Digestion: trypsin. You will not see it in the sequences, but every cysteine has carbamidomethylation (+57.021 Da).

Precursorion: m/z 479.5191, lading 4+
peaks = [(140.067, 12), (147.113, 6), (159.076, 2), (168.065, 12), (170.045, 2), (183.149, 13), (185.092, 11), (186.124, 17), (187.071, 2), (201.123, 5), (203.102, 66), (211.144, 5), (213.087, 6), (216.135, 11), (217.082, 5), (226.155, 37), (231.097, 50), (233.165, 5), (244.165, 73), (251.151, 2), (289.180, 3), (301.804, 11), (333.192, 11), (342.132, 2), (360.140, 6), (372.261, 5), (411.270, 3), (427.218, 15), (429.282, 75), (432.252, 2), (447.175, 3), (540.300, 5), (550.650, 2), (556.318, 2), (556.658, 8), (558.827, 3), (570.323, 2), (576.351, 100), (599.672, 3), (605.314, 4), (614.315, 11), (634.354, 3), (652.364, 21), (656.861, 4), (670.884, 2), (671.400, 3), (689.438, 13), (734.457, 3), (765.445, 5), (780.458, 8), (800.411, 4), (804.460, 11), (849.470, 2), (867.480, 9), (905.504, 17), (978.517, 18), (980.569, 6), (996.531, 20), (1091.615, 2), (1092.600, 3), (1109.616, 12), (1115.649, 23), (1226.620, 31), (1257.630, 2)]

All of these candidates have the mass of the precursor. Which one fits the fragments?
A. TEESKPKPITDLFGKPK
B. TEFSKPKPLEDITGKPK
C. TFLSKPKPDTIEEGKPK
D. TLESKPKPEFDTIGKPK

A - TEESKPKPITDLFGKPK.

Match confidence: near certain
Matched peaks:
m/z 147.113: y1
m/z 244.165: y2
m/z 372.261: y3
m/z 429.282: y4
m/z 576.351: y5
m/z 689.438: y6
m/z 804.460: y7
m/z 905.504: y8
m/z 1115.649: y10
m/z 231.097: b2
m/z 360.140: b3
m/z 447.175: b4
m/z 800.411: b7
m/z 1226.620: b11
m/z 226.155: y2-18
m/z 411.270: y4-18
m/z 213.087: b2-18
m/z 342.132: b3-18
m/z 203.102: a2
m/z 183.149: int(PI-28)
m/z 186.124: int(GK)
m/z 211.144: int(PI)
m/z 216.135: int(SK)
m/z 217.082: int(ES)
m/z 333.192: int(FGK)
m/z 427.218: int(PITD)
m/z 540.300: int(PITDL)
m/z 652.364: int(PKPITD)